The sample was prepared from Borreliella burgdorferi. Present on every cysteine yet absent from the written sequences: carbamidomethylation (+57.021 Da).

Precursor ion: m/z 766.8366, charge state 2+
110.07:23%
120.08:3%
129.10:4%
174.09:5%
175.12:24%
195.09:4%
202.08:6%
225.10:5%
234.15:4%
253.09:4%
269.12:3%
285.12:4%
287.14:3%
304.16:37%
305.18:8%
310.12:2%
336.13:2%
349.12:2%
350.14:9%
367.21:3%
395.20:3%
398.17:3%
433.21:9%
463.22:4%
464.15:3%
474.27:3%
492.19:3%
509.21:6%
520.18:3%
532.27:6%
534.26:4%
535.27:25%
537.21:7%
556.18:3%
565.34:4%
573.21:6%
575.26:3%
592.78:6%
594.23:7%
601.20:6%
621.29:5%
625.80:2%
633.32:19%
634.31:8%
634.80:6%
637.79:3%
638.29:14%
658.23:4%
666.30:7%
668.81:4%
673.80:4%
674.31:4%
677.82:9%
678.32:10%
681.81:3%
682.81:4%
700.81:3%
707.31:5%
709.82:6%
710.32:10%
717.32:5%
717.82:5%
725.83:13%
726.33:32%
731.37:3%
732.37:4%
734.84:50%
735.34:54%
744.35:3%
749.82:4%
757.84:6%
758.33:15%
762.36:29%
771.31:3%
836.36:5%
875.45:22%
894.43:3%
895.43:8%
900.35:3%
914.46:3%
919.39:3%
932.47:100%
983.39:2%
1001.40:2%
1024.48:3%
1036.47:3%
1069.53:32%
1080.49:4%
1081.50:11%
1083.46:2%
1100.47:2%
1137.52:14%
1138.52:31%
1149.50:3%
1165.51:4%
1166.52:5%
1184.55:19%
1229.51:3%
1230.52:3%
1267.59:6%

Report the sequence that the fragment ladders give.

The precursor ion at m/z 766.8366 carries charge 2+, so its neutral mass is 1531.659 Da.

y series read C-terminus first; origin at water plus a proton (19.018):
y1 175.12: +156.10 = R
y2 304.16: +129.04 = E
y3 433.21: +129.05 = E
y4 532.27: +99.06 = V
y5 633.32: +101.05 = T
y6 762.36: +129.04 = E
y7 875.45: +113.09 = L/I
y8 932.47: +57.02 = G
y9 1069.53: +137.06 = H
y10 1184.55: +115.02 = D
Last y ion to whole peptide (MH+): 348.12 = a gap, left open

The b series goes from the N-terminus, and its starting value is a proton (1.007):
b2 202.08: +201.07 = perhaps N + S (order unknown)
b3 349.12: +147.04 = M(+15.99)
b4 464.15: +115.03 = D
b5 601.20: +137.05 = H
b6 658.23: +57.03 = G
b7 771.31: +113.08 = L/I
b8 900.35: +129.04 = E
b9 1001.40: +101.05 = T
b10 1100.47: +99.07 = V
b11 1229.51: +129.04 = E
The gap from the last b ion to the whole peptide (MH+, less water) is 285.15, which corresponds to perhaps E + R, or V + W (order unknown)

Reading, N- to C-terminus: (201.07 Da)M[+15.9949]DHGLETVEER (unresolved stretches are given as masses). I and L are not distinguished.

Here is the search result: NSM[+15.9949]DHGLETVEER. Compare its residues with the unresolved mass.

NS accounts for the 201.07 gap (calc. 201.075).
Total: 1531.657 Da calculated, 1531.659 Da from the precursor.

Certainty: very strong
Annotated peaks:
y8+: 932.47
p-CH4SO++ iso1: 735.34
p-CH4SO++: 734.84
y2+: 304.16
y9+: 1069.53
y6+: 762.36
y9++: 535.27
y1+: 175.12
immonium H: 110.07
y7+: 875.45
y10+: 1184.55
y5+: 633.32
p-NH3++: 758.33
y12-CH4SO++ iso1: 678.32
y12-CH4SO++: 677.82
y3+: 433.21
y11-CH4SO++: 634.31
b5-CH4SO+: 537.21
y11++: 666.30
b6-CH4SO+: 594.23
b2+: 202.08
y4+: 532.27
y11-CH4SO++ iso1: 634.80
p-H2O++: 757.84
y10++: 592.78
b5+: 601.20
a5+: 573.21
y11-CH4SO+: 1267.59
y12++: 709.82
b8-CH4SO+: 836.36
a2+: 174.09
int(DH-CO): 225.10
b7-CH4SO+: 707.31
b11-CH4SO+ iso1: 1166.52
int(HG): 195.09
b11-CH4SO+: 1165.51
int(DH): 253.09
b3-CH4SO+: 285.12
b6+: 658.23
y2-NH3+: 287.14
y8-H2O+: 914.46
b8+: 900.35
b11+ iso1: 1230.52
y6-H2O+: 744.35
b4+: 464.15
b7+: 771.31
y12-H2O++: 700.81
b11+: 1229.51
b10-CH4SO+: 1036.47
int(DHG): 310.12
b3+: 349.12
b10+: 1100.47
b9-H2O+: 983.39
b9+: 1001.40